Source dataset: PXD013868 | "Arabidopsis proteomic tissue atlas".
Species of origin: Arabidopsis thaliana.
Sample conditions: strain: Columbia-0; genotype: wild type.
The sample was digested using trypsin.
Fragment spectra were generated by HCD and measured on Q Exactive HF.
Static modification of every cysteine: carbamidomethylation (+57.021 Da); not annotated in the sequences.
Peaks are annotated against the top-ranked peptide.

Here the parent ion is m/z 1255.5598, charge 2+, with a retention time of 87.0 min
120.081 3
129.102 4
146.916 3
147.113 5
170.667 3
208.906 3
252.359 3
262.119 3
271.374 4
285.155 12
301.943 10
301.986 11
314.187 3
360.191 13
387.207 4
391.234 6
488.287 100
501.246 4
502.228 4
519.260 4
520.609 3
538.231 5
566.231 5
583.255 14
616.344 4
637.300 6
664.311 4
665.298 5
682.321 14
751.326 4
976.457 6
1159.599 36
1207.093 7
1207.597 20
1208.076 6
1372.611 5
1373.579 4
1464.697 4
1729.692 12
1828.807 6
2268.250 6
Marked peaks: 147.113 (y1), 391.234 (y3), 488.287 (y4), 616.344 (y5), 1828.807 (y15), 583.255 (b5), 682.321 (b6), 129.102 (y1-H2O), 566.231 (b5-NH3), 664.311 (b6-H2O), 665.298 (b6-NH3), 262.119 (int. FN), 285.155 (int. NAV), 120.081 (immonium F)
Plausible peptides:
1. YSFNAVVTQQDM[+15.9949]DDTYQPPFK | strong
Modifications: oxidation on M12 | Calculated monoisotopic mass: 2509.1108 Da | Error: -2.3 ppm | Explained intensity: 49% | Backbone bonds with an ion: 6 of 20 | Order not fixed by the main ion series: Y1-A5, V7-Y16, P19-F20